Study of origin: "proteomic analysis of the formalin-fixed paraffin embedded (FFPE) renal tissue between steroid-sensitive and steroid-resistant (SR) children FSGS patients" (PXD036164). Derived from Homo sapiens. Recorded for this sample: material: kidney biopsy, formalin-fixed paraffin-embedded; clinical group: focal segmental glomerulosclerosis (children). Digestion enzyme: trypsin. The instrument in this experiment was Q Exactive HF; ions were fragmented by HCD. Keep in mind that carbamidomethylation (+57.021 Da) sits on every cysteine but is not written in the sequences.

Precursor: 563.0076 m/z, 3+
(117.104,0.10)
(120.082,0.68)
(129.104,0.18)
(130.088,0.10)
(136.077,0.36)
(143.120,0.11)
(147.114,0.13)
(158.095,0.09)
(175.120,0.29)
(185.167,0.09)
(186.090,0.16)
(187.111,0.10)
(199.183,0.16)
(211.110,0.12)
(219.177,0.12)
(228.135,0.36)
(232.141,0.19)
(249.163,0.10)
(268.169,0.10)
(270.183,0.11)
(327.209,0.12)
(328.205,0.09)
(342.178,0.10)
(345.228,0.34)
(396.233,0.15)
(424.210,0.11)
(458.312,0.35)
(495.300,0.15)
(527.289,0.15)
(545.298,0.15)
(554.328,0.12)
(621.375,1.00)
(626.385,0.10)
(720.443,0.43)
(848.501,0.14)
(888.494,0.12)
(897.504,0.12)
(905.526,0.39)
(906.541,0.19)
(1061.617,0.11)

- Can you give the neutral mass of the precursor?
  M = (m/z − 1.00728) × 3 = 1686.001 Da.

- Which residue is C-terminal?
  Arginine [R].

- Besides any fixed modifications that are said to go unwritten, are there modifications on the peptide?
  Yep: formylation on K7.

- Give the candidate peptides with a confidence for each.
  VQVSVLK(+27.99)GQVYILGR (prob. 90%)

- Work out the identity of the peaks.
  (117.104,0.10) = unknown
(120.082,0.68) = unknown
(129.104,0.18) = unknown
(130.088,0.10) = unknown
(136.077,0.36) = imm. Y
(143.120,0.11) = unknown
(147.114,0.13) = unknown
(158.095,0.09) = y1-NH3
(175.120,0.29) = y1
(185.167,0.09) = unknown
(186.090,0.16) = internal-GQ
(187.111,0.10) = internal-VS
(199.183,0.16) = unknown
(211.110,0.12) = b2-NH3
(219.177,0.12) = unknown
(228.135,0.36) = b2
(232.141,0.19) = y2
(249.163,0.10) = unknown
(268.169,0.10) = unknown
(270.183,0.11) = internal-LK(+27.99)
(327.209,0.12) = b3
(328.205,0.09) = y3-NH3
(342.178,0.10) = internal-K(+27.99)GQ
(345.228,0.34) = y3
(396.233,0.15) = b4-H2O
(424.210,0.11) = unknown
(458.312,0.35) = y4
(495.300,0.15) = b5-H2O
(527.289,0.15) = unknown
(545.298,0.15) = unknown
(554.328,0.12) = unknown
(621.375,1.00) = y5
(626.385,0.10) = b6
(720.443,0.43) = y6
(848.501,0.14) = y7
(888.494,0.12) = y8-NH3
(897.504,0.12) = unknown
(905.526,0.39) = y8
(906.541,0.19) = unknown
(1061.617,0.11) = y9

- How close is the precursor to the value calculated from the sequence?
  The theoretical m/z is 563.0016, which gives an error of +10.7 ppm.

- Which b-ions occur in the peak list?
  b2, b3 and b6.

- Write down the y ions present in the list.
  y1, y2, y3, y4, y5, y6, y7, y8 and y9.